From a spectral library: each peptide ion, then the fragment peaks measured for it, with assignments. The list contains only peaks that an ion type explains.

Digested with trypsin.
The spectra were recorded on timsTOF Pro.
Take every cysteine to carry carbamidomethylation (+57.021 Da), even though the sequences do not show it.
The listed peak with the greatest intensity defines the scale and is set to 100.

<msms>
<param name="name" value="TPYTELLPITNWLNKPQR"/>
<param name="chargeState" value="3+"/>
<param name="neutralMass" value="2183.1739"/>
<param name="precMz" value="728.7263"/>
<mz_array>344.156 344.178 362.165 400.225 463.218 528.317 578.800 592.256 604.291 642.362 683.871 695.043 695.372 705.334 755.440 796.961 818.422 912.004 912.508 941.511 985.039</mz_array>
<intensity_array>15 22 17 34 31 23 14 13 25 50 100 21 34 27 18 15 48 35 64 16 24</intensity_array>
<assignment>"b3-H2O" "internal-TEL" "b3" "y3" "b4" "y4" "y9^2" "b5" "internal-PYTEL" "y5" "y11^2" "y17^3" "y17^3 isotope" "b6" "y6" "y13^2" "b7" "y15^2" "y15^2 isotope" "b16^2" "y16-NH3^2"</assignment>
</msms>
Assignment confidence: 0.99

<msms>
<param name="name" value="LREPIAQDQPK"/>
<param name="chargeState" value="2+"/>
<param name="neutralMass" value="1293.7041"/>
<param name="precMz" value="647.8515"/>
<mz_array>244.162 253.165 355.196 372.216 399.233 404.733 487.240 496.284 581.371 609.365 615.306 639.341 680.403 780.463 808.462 896.473 923.484 1023.546 1024.542 1051.540</mz_array>
<intensity_array>25 9 14 9 7 5 6 10 35 27 8 14 32 10 17 13 100 9 9 47</intensity_array>
<assignment>"y2" "b2-NH3" "y3-NH3" "y3" "b3" "b7^2" "y4" "b4" "a5" "b5" "y5" "precursor-NH3^2" "b6" "a7" "b7" "y8" "b8" "a9" "a9 isotope" "b9"</assignment>
</msms>
Assignment confidence: 0.99